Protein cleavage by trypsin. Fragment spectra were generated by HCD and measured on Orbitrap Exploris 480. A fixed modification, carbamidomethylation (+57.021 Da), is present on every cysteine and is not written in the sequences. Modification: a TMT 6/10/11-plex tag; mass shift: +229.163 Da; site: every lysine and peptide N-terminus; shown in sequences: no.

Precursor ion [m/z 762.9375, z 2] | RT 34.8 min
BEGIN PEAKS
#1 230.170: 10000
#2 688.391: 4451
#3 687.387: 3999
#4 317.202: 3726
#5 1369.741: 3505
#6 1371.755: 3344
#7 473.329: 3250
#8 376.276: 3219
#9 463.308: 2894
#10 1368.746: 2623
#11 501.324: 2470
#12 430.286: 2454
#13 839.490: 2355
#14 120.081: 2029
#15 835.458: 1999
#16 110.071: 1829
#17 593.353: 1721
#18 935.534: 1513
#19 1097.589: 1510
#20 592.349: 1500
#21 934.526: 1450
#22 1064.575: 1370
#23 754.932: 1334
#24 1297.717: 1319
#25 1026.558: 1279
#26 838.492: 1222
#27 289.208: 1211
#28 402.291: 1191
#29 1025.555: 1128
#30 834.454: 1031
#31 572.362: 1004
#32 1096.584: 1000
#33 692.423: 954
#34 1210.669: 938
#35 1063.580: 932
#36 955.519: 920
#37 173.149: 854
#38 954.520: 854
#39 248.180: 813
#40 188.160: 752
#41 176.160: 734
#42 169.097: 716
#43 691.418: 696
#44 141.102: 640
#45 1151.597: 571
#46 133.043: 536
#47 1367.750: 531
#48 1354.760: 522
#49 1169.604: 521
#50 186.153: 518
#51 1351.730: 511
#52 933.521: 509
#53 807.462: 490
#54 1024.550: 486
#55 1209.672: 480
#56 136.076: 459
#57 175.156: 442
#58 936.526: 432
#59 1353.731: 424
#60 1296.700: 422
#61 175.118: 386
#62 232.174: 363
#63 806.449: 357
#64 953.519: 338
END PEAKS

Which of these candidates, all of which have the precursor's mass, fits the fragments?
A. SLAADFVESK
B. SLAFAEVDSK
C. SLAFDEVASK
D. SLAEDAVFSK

A, peptide SLAADFVESK.

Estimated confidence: 99%
Annotated peaks: 120.081 = F immonium; 230.170 = intact tag; 289.208 = a1; 317.202 = b1; 376.276 = y1; 402.291 = a2; 430.286 = b2; 463.308 = y2; 473.329 = a3; 501.324 = b3; 572.362 = b4; 592.349 = y3; 687.387 = b5; 691.418 = y4; 834.454 = b6; 838.492 = y5; 933.521 = b7; 953.519 = y6; 1024.550 = y7